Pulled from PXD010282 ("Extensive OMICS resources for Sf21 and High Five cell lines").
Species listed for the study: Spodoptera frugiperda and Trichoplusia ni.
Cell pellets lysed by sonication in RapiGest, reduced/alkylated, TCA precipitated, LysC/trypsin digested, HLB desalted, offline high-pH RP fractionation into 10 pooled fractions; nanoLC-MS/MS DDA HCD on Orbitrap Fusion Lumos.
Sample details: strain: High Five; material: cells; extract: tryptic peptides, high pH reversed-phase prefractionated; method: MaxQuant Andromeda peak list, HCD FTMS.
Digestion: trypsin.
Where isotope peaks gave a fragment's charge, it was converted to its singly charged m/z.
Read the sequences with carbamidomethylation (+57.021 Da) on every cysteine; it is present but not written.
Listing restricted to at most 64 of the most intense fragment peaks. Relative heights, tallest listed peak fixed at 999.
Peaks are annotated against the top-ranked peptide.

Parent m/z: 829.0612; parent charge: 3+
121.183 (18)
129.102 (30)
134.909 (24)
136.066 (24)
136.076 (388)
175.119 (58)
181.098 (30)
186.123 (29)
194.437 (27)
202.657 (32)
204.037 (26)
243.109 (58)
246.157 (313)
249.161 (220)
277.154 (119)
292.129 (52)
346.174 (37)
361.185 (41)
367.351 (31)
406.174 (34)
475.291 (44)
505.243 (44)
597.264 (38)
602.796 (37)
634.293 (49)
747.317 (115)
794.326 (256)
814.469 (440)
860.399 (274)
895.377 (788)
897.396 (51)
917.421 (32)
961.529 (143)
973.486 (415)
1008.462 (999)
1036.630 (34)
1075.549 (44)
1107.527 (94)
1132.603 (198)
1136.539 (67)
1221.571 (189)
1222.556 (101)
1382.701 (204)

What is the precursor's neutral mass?
Mass (neutral) 2484.162 Da, computed as (m/z − 1.00728) × 3.

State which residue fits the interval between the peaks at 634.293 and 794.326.
That is a gap of 160.033, so it matches cysteine (C) with carbamidomethylation (residue mass 160.031).

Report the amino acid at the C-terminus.
It is arginine (R).

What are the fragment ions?
175.119  y1
246.157  y2
361.185  y3
181.098  y3^2
634.293  y5
794.326  y6
895.377  y7
1008.462  y8
1107.527  y9
1221.571  y10
747.317  b7
860.399  b8
973.486  b9
1136.539  b10
243.109  int. QN
249.161  int. LY-CO
277.154  int. LY
292.129  int. YQ
406.174  int. YQN
505.243  int. YQNV
136.076  immonium Y

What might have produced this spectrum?
ASSKEEDILYQNVITCCIDAR
Match probability: 99%